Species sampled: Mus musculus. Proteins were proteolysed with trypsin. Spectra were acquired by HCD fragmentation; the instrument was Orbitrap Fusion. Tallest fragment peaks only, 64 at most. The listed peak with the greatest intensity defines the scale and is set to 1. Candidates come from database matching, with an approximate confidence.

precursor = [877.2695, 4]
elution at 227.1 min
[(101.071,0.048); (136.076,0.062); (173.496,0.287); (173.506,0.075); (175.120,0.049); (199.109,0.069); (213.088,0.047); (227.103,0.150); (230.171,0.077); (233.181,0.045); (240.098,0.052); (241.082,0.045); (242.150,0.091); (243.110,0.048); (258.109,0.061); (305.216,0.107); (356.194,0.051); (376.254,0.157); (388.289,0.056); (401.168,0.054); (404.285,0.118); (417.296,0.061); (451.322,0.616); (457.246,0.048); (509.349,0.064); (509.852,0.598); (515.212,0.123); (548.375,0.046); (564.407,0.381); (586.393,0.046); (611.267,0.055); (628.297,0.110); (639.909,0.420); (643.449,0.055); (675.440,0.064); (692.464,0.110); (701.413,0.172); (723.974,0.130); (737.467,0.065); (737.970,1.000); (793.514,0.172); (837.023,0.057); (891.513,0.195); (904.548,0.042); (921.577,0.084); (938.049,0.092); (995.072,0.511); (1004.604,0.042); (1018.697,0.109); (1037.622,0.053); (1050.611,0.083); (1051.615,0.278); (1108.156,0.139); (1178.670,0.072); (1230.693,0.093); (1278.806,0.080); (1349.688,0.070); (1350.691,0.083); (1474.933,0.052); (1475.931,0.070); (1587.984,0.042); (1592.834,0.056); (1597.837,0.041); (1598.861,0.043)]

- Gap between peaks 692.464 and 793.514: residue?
  The spacing of 101.050 matches threonine (T), whose residue mass is 101.048.

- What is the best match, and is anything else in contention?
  {"(tmtpro)-APLK(tmtpro)PYPVPTSDNILIQEQTQLK(tmtpro)": "near certain, 99%"}

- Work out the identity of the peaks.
  b8++ 737.970
y1 451.322
b4++ 509.852
b13++ 995.072
b6++ 639.909
y2 564.407
b14++ 1051.615
y4 793.514
b1 376.254
b15++ 1108.156
int(PTSDN) 515.212
int(PTSDNI) 628.297
y3 692.464
b4 1018.697
tag ion 305.216
b12++ 938.049
int(IQ) 242.150
y5 921.577
y6 1050.611
b6 1278.806
y7 1178.670
b8 isotope 1475.931
int(PT) 199.109
y3-NH3 675.440
imm Y 136.076
int(QE) 258.109
b10++ 837.023
int(PLK(tmtpro)) 643.449
int(PTSD) 401.168
b8 1474.933
int(QE-H2O) 240.098
int(PYPV) 457.246
imm Q 101.071
b3 586.393
y5-NH3 904.548

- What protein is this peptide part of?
  Isoleucine--tRNA ligase, cytoplasmic (Iars1, Q8BU30), residues 1039 to 1061.

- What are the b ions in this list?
  b1, b3, b4, b6, b8, b10, b12, b13, b14 and b15.